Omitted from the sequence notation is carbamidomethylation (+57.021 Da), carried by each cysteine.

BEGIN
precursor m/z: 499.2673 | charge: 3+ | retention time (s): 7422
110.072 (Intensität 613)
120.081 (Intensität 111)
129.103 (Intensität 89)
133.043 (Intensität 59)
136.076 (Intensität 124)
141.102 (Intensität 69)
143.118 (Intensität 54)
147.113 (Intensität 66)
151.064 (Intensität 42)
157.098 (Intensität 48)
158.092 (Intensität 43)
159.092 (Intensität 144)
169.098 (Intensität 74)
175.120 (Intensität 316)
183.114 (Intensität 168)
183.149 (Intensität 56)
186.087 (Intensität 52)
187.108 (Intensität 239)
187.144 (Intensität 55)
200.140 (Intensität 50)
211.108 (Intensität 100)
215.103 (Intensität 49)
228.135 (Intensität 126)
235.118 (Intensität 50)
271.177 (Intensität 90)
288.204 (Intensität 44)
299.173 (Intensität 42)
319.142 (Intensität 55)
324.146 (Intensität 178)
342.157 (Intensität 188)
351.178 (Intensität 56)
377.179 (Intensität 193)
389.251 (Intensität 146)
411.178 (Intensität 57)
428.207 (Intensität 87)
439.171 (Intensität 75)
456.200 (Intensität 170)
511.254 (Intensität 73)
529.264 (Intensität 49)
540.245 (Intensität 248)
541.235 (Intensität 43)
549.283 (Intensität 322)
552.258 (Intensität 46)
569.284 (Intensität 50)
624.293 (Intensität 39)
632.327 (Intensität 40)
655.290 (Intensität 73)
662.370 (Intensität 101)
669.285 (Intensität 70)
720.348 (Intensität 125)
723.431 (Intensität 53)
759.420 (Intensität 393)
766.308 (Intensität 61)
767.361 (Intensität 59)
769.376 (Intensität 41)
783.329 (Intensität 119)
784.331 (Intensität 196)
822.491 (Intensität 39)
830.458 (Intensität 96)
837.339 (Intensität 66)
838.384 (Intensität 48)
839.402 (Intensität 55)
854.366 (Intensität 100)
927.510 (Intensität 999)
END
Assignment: LNGFHPAPLCTIR
Certainty: secure
Formula: C67H106N20O17S | Precursor mass error: +2.3 ppm | Share of listed intensity explained: 57% | Protein's organism: Homo sapiens | Neutral mass: 1494.780 Da | Stretches of unproven order: L1-N2, G3-H5
What each peak is:
175.120 → y1+
288.204 → y2+
389.251 → y3+
549.283 → y4+
662.370 → y5+
759.420 → y6+
830.458 → y7+
927.510 → y8+
228.135 → b2+
569.284 → b5+
158.092 → y1-NH3+
271.177 → y2-NH3+
211.108 → b2-NH3+
552.258 → b5-NH3+
720.348 → b7-NH3+
200.140 → a2+
141.102 → PA-CO internal
169.098 → PA internal
235.118 → HP internal
319.142 → NGF internal
342.157 → GFH internal
456.200 → NGFH internal
110.072 → immonium H
120.081 → immonium F
133.043 → immonium C(cam)
Apparently also in the isolation window: AGGIETIANEYSDR (3+, m/z 499.24): b3+ 186.087, b4+ 299.173, y3+ 377.179, b6+ 529.264, y4+ 540.245, y5+ 669.285, y6+ 783.329, y7+ 854.366

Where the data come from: The specimen is from Homo sapiens. Conditions of this sample: strain: HEK293T; material: cells; method: Q Exactive, data-dependent MS/MS. Fragmentation used: HCD.